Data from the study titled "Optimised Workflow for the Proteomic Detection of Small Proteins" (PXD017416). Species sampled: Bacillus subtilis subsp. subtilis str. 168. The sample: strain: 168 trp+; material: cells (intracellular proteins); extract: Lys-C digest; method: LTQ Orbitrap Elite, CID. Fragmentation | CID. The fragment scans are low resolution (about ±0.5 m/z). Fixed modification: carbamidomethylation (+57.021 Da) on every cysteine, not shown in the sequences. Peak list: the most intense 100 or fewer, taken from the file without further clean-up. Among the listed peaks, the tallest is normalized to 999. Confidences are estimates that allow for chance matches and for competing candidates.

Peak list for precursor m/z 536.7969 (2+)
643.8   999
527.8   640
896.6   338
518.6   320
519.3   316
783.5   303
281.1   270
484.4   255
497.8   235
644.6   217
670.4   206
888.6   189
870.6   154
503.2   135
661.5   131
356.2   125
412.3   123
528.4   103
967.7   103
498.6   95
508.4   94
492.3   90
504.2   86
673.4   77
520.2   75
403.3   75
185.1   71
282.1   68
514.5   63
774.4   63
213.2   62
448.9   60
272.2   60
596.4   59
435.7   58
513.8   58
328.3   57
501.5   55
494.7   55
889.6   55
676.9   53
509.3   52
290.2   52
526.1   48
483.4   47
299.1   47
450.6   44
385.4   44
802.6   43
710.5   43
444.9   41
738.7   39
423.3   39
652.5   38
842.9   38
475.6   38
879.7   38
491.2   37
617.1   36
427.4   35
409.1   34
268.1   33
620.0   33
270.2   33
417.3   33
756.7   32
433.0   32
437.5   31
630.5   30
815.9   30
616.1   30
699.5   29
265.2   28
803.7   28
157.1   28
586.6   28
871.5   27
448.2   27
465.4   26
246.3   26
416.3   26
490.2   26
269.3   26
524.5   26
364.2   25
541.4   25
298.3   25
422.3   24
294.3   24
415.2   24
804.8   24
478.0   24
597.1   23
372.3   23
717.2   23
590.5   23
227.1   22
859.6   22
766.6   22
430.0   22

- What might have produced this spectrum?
  ALNIEEIIAS
Confidence in the match: almost certain, 99%

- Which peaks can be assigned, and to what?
  y3 +IAS = 290.2; y4 +I = 403.3; y6 +EE = 661.5; y8 +NI = 888.6; b4 = 412.3; b5 +E = 541.4; b6 +E = 670.4; b7 +I = 783.5; b8 +I = 896.6; b9 +A = 967.7; y4-H2O = 385.4; y8-H2O = 870.6; b6-H2O = 652.5; a2 = 157.1; precursor-H2O++ = 527.8; y8 13C = 889.6

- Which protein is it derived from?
  Large ribosomal subunit protein bL12 (rplL, P02394), residues 2 to 11.

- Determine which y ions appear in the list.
  y3, y4, y6 and y8.

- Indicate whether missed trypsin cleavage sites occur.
  None present.

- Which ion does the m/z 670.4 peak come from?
  m/z 670.4 is assigned as b6, that is, the first 6 residues (ALNIEE), charge 1+.